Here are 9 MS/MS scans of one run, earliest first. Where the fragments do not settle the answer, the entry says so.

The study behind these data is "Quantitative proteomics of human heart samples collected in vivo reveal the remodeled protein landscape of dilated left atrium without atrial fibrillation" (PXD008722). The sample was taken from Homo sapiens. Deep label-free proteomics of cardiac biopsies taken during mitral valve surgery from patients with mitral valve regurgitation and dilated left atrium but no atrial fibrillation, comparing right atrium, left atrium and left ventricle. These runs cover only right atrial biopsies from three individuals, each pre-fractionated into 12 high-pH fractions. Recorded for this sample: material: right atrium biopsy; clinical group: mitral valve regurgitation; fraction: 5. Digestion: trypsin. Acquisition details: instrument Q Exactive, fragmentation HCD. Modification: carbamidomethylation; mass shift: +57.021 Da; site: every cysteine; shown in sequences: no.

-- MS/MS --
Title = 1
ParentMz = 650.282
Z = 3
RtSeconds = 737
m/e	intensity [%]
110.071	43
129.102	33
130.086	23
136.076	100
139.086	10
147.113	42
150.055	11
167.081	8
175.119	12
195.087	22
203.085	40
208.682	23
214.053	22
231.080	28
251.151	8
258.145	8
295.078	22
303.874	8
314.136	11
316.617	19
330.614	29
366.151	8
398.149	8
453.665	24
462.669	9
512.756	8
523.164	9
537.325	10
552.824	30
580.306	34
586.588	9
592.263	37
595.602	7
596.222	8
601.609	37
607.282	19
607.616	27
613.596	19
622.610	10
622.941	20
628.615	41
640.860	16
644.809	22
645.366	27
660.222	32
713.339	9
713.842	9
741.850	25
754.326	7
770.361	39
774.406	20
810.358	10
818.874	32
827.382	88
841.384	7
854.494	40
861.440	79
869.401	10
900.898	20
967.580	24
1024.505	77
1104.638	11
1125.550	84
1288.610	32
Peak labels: none made
Suggested sequence: unidentified
Precursor neutral mass: 1947.824 Da

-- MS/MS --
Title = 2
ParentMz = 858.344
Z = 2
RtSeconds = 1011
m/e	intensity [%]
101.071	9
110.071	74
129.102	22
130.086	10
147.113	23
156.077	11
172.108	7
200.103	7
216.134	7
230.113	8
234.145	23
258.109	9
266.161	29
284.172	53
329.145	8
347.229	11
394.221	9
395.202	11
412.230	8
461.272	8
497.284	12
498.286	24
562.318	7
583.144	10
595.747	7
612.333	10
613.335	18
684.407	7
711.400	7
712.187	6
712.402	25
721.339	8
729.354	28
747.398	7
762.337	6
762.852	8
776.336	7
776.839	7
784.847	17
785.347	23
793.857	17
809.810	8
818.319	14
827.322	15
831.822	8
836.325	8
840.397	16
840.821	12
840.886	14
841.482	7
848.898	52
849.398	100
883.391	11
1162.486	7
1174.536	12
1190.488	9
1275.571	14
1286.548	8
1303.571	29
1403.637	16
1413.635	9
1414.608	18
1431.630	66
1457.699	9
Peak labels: none made
Suggested sequence: no peptide assigned
Precursor neutral mass: 1714.673 Da

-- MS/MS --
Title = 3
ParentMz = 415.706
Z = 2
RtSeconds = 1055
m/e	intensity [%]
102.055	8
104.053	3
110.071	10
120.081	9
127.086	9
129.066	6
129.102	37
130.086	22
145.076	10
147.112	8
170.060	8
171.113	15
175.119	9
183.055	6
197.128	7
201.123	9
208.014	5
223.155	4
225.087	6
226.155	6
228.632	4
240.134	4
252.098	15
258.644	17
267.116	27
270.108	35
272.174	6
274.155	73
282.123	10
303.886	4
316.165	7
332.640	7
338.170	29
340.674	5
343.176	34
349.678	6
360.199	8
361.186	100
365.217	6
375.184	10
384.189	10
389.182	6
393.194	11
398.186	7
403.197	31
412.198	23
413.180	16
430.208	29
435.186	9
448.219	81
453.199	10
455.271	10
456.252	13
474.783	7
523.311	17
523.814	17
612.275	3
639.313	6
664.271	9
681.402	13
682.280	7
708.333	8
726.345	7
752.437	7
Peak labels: none made
Suggested sequence: unknown
Precursor neutral mass: 829.397 Da

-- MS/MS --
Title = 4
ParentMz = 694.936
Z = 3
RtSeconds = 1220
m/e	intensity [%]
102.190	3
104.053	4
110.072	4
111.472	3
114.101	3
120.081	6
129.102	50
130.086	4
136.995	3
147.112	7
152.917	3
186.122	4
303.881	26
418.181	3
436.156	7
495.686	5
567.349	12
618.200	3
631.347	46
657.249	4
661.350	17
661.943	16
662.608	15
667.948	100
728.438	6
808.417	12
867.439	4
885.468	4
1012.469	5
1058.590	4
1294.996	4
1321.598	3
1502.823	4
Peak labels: none made
Suggested sequence: not identified
Precursor neutral mass: 2081.786 Da

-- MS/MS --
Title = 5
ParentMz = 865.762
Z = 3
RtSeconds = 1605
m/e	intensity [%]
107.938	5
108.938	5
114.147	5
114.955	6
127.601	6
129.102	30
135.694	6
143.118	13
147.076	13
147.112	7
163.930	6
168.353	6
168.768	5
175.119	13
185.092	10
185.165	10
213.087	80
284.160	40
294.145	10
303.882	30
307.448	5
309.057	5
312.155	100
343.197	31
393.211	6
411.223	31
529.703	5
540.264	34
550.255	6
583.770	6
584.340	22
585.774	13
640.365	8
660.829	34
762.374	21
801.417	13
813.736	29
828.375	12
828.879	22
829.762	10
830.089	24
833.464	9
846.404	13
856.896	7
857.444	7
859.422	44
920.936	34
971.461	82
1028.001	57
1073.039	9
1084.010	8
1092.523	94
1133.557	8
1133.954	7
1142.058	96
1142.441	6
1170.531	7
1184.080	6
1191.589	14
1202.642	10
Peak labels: none made
Suggested sequence: none found
Precursor neutral mass: 2594.264 Da

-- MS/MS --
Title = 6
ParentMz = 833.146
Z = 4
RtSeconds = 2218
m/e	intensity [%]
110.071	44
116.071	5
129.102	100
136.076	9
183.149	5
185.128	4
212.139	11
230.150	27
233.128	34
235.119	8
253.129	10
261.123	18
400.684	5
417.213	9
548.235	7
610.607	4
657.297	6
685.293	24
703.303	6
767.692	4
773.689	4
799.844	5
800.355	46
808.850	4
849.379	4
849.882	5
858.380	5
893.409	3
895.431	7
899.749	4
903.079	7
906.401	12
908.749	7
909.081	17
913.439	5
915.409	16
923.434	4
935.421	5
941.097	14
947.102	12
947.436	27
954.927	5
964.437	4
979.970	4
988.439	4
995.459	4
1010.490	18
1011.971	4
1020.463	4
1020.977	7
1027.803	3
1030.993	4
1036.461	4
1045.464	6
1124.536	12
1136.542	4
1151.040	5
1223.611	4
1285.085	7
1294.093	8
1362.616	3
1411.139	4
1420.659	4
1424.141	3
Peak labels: none made
Suggested sequence: no peptide assigned
Precursor neutral mass: 3328.555 Da

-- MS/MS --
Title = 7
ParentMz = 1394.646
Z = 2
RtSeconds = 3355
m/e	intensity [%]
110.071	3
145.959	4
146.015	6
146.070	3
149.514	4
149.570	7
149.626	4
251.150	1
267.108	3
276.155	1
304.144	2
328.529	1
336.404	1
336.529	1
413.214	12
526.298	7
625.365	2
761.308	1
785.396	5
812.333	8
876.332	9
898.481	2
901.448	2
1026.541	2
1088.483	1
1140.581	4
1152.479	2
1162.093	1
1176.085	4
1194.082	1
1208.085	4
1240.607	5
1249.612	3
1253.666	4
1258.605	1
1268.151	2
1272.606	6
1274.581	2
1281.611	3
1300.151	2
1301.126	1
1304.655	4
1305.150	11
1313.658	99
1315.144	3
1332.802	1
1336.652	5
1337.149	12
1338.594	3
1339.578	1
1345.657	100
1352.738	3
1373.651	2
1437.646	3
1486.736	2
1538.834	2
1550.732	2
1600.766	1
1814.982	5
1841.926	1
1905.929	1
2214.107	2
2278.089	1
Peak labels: none made
Suggested sequence: unknown
Precursor neutral mass: 2787.277 Da

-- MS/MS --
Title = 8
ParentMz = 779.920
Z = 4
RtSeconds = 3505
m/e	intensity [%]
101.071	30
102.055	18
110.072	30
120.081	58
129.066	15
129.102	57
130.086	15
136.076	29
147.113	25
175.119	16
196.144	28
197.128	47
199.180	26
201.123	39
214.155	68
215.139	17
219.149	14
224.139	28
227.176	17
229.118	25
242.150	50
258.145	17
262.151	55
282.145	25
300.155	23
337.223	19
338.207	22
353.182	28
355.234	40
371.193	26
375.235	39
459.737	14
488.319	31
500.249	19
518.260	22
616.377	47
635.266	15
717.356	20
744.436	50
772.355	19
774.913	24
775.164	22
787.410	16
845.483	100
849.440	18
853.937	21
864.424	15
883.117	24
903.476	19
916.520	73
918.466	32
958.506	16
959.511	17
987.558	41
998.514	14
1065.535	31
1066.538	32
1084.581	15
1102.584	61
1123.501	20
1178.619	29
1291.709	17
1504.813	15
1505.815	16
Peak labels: none made
Suggested sequence: no peptide assigned
Precursor neutral mass: 3115.651 Da
A peptide near this m/z would explain some peaks: EVAAFAQFGSDLDAATQQLLSR (3+), giving y1 175.119, b2 229.118, y2 262.151, b3 300.155, b4 371.193, y3 375.235, y4 488.319, b5 518.260, y5 616.377, b7 717.356, y6 744.436, y7 845.483, b8 864.424, y8 916.520, y9 987.558, y10 1102.584, b11 1123.501

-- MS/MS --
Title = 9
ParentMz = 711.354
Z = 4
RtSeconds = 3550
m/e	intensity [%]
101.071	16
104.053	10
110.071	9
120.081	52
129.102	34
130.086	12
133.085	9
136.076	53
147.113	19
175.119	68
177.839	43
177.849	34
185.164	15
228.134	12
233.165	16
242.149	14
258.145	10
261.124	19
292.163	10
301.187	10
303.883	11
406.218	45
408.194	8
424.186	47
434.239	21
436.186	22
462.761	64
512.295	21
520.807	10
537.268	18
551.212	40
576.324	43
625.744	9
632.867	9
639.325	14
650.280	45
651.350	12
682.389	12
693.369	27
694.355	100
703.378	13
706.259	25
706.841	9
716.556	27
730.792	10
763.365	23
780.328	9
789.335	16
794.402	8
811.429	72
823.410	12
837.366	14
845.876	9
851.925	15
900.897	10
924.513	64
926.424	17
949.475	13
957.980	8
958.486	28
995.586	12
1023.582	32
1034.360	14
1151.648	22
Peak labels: none made
Suggested sequence: no confident match
Precursor neutral mass: 2841.387 Da